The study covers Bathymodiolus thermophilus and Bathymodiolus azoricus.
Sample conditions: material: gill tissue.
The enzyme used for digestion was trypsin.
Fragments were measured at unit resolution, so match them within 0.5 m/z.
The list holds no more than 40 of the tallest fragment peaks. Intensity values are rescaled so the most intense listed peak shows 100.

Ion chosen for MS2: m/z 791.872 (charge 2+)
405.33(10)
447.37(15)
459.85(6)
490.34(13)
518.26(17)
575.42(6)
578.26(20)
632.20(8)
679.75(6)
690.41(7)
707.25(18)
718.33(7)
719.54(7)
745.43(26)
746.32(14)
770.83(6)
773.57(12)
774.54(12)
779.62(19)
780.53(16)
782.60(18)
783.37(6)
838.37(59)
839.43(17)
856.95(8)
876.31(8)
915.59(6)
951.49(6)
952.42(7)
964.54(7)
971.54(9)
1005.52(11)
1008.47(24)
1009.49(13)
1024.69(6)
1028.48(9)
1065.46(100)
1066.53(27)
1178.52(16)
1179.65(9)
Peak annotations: 447.37 is y(5), 578.26 is y(6) +M, 707.25 is y(7) +E, 838.37 is y(8) +M, 951.49 is y(9) +I, 1008.47 is y(10) +G, 1065.46 is y(11) +G, 1178.52 is y(12) +I, 718.33 is y(15)^2 +GAE, 405.33 is b(4), 518.26 is b(5) +I, 575.42 is b(6) +G, 632.20 is b(7) +G, 745.43 is b(8) +I, 876.31 is b(9) +M, 1005.52 is b(10) +E, 490.34 is a(5), 746.32 is b(8)+i, 839.43 is y(8)+i, 1009.49 is y(10)+i, 1066.53 is y(11)+i, 1179.65 is y(12)+i
Ranking:
#1 FGAEIGGIMEMGGTGR [near certain]
Modified residues: none
Theoretical neutral mass: 1581.7279 Da
Matched intensity: 73%
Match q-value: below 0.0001
Neutral mass: 1581.729 Da
Order not shown by the fragments: G2-E4, G12-R16